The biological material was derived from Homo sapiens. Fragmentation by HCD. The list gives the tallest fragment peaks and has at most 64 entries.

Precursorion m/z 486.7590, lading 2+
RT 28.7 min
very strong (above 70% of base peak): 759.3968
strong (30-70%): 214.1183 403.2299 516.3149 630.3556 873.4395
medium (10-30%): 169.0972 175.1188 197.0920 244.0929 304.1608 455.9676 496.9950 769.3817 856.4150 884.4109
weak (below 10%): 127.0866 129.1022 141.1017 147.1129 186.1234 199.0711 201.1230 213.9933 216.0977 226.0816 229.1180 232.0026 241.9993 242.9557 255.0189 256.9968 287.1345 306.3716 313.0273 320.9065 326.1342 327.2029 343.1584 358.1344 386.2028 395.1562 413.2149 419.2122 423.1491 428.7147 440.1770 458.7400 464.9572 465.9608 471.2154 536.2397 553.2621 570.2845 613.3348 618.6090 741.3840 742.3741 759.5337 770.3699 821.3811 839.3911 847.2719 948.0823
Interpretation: VNENLVER (confidence 0.99)
Mods: none
Elemental formula: C40H69N13O15
Precursor mass error: -0.2 ppm
Matched intensity: 75%
Observed mass: 971.503 Da
Residues whose order the peaks leave open: none
Fragment annotation: y1 at 175.1188; y2 at 304.1608; y3 at 403.2299; y4 at 516.3149; y5 at 630.3556; y6 at 759.3968; y7 at 873.4395; b2 at 214.1183; b3 at 343.1584; b5 at 570.2845; y2-NH3 at 287.1345; y3-NH3 at 386.2028; y5-NH3 at 613.3348; y6-H2O at 741.3840; y6-NH3 at 742.3741; y7-NH3 at 856.4150; y7-NH3++ at 428.7147; b2-NH3 at 197.0920; b3-NH3 at 326.1342; b4-NH3 at 440.1770; b5-NH3 at 553.2621; a2 at 186.1234; int(VE-CO) at 201.1230; int(NE-CO) at 216.0977; int(NE-H2O) at 226.0816; int(VE) at 229.1180; int(NE) at 244.0929; int(NLV) at 327.2029; int(NEN) at 358.1344; int(NENL) at 471.2154